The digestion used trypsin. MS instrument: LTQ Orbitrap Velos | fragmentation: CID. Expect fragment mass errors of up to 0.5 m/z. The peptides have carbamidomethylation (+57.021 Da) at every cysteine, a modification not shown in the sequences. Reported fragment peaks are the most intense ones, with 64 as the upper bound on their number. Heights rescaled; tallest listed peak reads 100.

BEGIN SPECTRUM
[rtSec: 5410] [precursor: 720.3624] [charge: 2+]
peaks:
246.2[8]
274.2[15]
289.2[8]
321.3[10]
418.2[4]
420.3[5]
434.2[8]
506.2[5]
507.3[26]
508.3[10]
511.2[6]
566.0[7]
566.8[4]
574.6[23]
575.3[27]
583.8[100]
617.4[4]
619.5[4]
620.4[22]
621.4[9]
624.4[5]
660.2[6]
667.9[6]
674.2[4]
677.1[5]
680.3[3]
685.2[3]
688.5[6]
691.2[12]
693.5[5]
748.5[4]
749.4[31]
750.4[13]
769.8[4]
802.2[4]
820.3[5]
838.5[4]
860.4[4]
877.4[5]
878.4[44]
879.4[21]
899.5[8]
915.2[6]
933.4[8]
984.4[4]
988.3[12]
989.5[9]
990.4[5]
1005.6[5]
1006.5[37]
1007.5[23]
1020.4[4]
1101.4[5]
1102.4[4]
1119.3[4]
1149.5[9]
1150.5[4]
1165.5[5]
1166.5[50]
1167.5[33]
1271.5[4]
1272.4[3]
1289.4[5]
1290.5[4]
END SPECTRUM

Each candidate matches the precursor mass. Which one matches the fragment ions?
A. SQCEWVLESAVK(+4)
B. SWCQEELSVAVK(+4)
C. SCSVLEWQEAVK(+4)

The answer is B.

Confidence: 0.99
Peak identities: 246.2: a2 | 274.2: b2 | 321.3: y3 | 420.3: y4 | 434.2: b3 | 507.3: y5 | 508.3: y5 M+1 | 583.8: y10++ | 620.4: y6 | 621.4: y6 M+1 | 674.2: b5-NH3 | 691.2: b5 | 749.4: y7 | 750.4: y7 M+1 | 802.2: b6-H2O | 820.3: b6 | 860.4: y8-H2O | 878.4: y8 | 879.4: y8 M+1 | 915.2: b7-H2O | 933.4: b7 | 1006.5: y9 | 1007.5: y9 M+1 | 1020.4: b8 | 1101.4: b9-H2O | 1119.3: b9 | 1149.5: y10-NH3 | 1150.5: y10-NH3 M+1 | 1166.5: y10 | 1167.5: y10 M+1 | 1271.5: b11-H2O | 1289.4: b11 | 1290.5: b11 M+1